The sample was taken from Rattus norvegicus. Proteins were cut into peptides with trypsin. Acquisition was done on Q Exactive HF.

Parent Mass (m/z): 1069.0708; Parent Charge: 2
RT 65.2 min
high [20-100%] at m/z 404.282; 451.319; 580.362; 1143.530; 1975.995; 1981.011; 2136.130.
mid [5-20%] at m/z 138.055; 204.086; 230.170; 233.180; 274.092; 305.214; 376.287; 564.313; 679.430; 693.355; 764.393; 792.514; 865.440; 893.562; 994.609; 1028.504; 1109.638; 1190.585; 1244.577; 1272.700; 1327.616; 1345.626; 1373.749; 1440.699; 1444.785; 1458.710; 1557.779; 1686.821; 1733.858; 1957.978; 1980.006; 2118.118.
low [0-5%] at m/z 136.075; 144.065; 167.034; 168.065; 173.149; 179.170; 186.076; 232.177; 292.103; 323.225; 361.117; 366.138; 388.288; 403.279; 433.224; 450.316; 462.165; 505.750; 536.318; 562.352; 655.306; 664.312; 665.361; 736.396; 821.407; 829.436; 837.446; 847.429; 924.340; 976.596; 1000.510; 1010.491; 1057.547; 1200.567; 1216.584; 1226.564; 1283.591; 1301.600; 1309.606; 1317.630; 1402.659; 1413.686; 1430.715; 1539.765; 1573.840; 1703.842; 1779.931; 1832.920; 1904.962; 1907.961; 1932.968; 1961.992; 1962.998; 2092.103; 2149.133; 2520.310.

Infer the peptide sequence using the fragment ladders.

The 2+ precursor ion, m/z 1069.0708, has neutral mass 2136.127 Da.

The y-ion series, read from the C-terminus, with a start of 19.018 (water plus a proton):
y1 451.319: +432.301 = K(+304.21)
y2 580.362: +129.043 = E
y3 679.430: +99.068 = V
y4 792.514: +113.084 = L/I
y5 893.562: +101.048 = T
y6 994.609: +101.047 = T
y7 1109.638: +115.029 = D
y8 1272.700: +163.062 = Y
y9 1373.749: +101.049 = T
y10 1444.785: +71.036 = A
y11 1573.840: +129.055 = E
y12 1733.858: +160.018 = C(+57.02)
Remaining mass between the last y ion and MH+: 403.28 = V with the terminal +304.21

The b ladder begins at 1.007 (a proton) and is read from the N-terminus:
b1 404.282: +403.275 = V with the terminal +304.21
b2 564.313: +160.031 = C(+57.02)
b3 693.355: +129.042 = E
b4 764.393: +71.038 = A
b5 865.440: +101.047 = T
b6 1028.504: +163.064 = Y
b7 1143.530: +115.026 = D
b8 1244.577: +101.047 = T
b9 1345.626: +101.049 = T
b10 1458.710: +113.084 = L/I
b11 1557.779: +99.069 = V
b12 1686.821: +129.042 = E
MH+ - H2O - last b ion: 432.30 = K(+304.21)

The peptide matched here is (+304.21)-VC(+57.02)EATYDTTLVEK(+304.21); its mass is calculated as 2136.127 Da. Note that the steps do not separate L from I.

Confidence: almost certain
What each peak is:
* 451.319 = y1
* 580.362 = y2
* 679.430 = y3
* 792.514 = y4
* 893.562 = y5
* 994.609 = y6
* 1109.638 = y7
* 1272.700 = y8
* 1373.749 = y9
* 1444.785 = y10
* 1573.840 = y11
* 1733.858 = y12
* 404.282 = b1
* 564.313 = b2
* 693.355 = b3
* 764.393 = b4
* 865.440 = b5
* 1028.504 = b6
* 1143.530 = b7
* 1244.577 = b8
* 1345.626 = b9
* 1458.710 = b10
* 1557.779 = b11
* 1686.821 = b12
* 562.352 = y2-H2O
* 976.596 = y6-H2O
* 847.429 = b5-H2O
* 1010.491 = b6-H2O
* 1226.564 = b8-H2O
* 1327.616 = b9-H2O
* 1440.699 = b10-H2O
* 1539.765 = b11-H2O
* 376.287 = a1
* 536.318 = a2
* 665.361 = a3
* 736.396 = a4
* 837.446 = a5
* 1000.510 = a6
* 1216.584 = a8
* 1317.630 = a9
* 1430.715 = a10
* 361.117 = int C(+57.02)EA
* 462.165 = int C(+57.02)EAT
* 136.075 = Imm-Y
* 305.214 = intact tag